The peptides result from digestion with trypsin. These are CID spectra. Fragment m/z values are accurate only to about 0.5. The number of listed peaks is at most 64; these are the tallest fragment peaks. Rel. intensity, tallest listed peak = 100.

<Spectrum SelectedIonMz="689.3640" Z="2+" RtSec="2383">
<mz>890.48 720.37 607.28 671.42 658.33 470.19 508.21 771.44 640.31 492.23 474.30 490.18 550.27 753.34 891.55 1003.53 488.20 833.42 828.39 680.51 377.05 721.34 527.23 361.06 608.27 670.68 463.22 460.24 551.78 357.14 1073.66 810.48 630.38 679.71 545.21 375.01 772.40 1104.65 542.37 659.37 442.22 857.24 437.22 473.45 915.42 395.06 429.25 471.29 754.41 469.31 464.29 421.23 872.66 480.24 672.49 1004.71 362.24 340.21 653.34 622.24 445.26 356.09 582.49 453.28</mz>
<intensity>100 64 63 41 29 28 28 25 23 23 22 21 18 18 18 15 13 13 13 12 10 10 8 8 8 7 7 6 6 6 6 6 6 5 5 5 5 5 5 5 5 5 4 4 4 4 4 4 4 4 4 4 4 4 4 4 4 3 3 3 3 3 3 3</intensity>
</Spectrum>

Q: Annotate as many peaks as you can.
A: y5+ 463.22; y6+ +S 550.27; y7+ +G 607.28; y8+ +I 720.37; y9+ +I 833.42; y10+ +G 890.48; y11+ +I 1003.53; y12+ +T 1104.65; b5+ 488.20; b6+ +G 545.21; b7+ +I 658.33; b8+ +I 771.44; b9+ +G 828.39; b10+ +S 915.42; b12+ +TG 1073.66; y5-H2O+ 445.26; b4-H2O+ 357.14; b5-H2O+ 470.19; b6-H2O+ 527.23; b7-H2O+ 640.31; b8-H2O+ 753.34; b9-H2O+ 810.48; a5+ 460.24; precursor-H2O++ 680.51; b5-H2O+ iso1 471.29; y7+ iso1 608.27; b7+ iso1 659.37; y8+ iso1 721.34; b8-H2O+ iso1 754.41; b8+ iso1 772.40; y10+ iso1 891.55; y11+ iso1 1004.71

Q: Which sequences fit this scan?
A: SGETIGIIGSTGSAK (confidence 99%)